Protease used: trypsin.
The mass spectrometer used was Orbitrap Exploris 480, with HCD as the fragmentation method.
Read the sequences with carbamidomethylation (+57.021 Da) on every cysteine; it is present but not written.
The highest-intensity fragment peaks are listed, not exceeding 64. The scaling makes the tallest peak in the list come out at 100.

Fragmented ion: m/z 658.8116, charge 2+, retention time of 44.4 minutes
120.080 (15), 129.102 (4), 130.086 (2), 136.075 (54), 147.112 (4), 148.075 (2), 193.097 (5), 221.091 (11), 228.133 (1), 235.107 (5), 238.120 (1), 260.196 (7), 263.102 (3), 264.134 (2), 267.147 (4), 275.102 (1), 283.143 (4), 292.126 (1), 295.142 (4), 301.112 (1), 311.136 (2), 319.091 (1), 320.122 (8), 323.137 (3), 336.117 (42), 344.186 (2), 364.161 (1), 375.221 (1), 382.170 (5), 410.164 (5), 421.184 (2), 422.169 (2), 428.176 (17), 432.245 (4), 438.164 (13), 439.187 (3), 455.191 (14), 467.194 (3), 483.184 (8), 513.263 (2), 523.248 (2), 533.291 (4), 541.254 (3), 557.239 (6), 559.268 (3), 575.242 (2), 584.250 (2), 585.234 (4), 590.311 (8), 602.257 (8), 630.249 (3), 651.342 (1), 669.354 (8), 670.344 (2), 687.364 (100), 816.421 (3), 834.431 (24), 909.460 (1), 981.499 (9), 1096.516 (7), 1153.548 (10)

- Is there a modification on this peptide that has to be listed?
  No modifications to list.

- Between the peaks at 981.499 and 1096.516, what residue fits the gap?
  A gap of 115.017 fits aspartate (D), residue mass 115.027.

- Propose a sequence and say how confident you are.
  - YGDFFPGTGDLK, probability 0.99

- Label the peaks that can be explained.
  147.112 y1 +K | 260.196 y2 +L | 375.221 y3 +D | 432.245 y4 +G | 533.291 y5 +T | 590.311 y6 +G | 687.364 y7 +P | 344.186 y7²⁺ | 834.431 y8 +F | 981.499 y9 +F | 1096.516 y10 +D | 1153.548 y11 +G | 221.091 b2 +YG | 336.117 b3 +D | 483.184 b4 +F | 630.249 b5 +F | 129.102 y1-H2O | 130.086 y1-NH3 | 669.354 y7-H2O | 670.344 y7-NH3 | 816.421 y8-H2O | 193.097 a2 | 455.191 a4 | 602.257 a5 | 235.107 int DF-CO | 263.102 int DF | 267.147 int FF-CO | 295.142 int FF | 320.122 int GDF | 428.176 int PGTGD | 120.080 F immonium | 136.075 Y immonium

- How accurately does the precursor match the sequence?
  Calculated m/z: 658.8115; error: +0.1 ppm.

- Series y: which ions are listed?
  y1, y2, y3, y4, y5, y6, y7, y8, y9, y10 and y11.

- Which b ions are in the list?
  b2, b3, b4 and b5.